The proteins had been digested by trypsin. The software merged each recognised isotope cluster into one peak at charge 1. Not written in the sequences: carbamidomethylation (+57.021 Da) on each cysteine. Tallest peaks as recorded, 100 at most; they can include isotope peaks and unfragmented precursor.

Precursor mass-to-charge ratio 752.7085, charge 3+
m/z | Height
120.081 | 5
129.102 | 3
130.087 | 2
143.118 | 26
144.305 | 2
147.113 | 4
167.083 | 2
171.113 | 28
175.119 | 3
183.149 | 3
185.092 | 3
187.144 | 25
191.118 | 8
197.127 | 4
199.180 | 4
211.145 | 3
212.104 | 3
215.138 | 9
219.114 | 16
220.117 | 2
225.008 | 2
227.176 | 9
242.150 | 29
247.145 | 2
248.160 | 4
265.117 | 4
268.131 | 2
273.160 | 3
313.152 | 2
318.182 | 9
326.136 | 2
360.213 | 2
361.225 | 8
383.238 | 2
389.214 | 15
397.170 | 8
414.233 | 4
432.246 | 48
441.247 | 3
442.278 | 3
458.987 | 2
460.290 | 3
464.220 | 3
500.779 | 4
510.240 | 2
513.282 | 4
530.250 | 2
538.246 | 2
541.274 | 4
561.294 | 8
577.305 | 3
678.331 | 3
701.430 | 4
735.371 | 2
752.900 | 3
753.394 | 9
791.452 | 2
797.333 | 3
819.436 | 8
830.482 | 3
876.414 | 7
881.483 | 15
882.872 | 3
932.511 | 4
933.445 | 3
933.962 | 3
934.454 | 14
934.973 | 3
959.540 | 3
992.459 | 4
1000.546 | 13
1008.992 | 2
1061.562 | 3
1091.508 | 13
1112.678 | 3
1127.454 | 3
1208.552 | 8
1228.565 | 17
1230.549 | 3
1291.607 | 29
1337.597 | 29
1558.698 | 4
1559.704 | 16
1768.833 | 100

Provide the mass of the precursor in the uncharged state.
The m/z less the proton mass (1.00728), all multiplied by 3, is 2255.104 Da.

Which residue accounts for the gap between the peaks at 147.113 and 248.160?
gap=101.047; residue=threonine (T); residue mass=101.048

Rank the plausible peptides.
AVAFVPISGWHGDNMLEPSTK
ID confidence: near certain

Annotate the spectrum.
147.113 → y1
248.160 → y2
432.246 → y4
561.294 → y5
1091.508 → y10
1228.565 → y11
1558.698 → y14
1768.833 → y16
934.454 → y17^2
171.113 → b2
242.150 → b3
389.214 → b4
129.102 → y1-H2O
130.087 → y1-NH3
414.233 → y4-H2O
876.414 → y16-NH3^2
143.118 → a2
361.225 → a4
167.083 → int(PS-H2O)
183.149 → int(PI-CO)
185.092 → int(PS)
191.118 → int(AF-CO)
197.127 → int(VP)
211.145 → int(PI)
219.114 → int(AF)
247.145 → int(FV)
318.182 → int(VAF)
541.274 → int(PISGW)
120.081 → imm F
220.117 → int(AF) iso1

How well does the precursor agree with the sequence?
Referenced to the computed m/z of 752.7088, the error is -0.4 ppm.

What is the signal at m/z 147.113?
m/z 147.113 corresponds to y1, i.e. the last residue (K), charge 1+.

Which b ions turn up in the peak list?
b2, b3 and b4.

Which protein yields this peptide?
Elongation factor 1-alpha (LOC113501794, A9XXA7, Trichoplusia ni), residues 187 to 207; number of other genes with the same peptide: 1.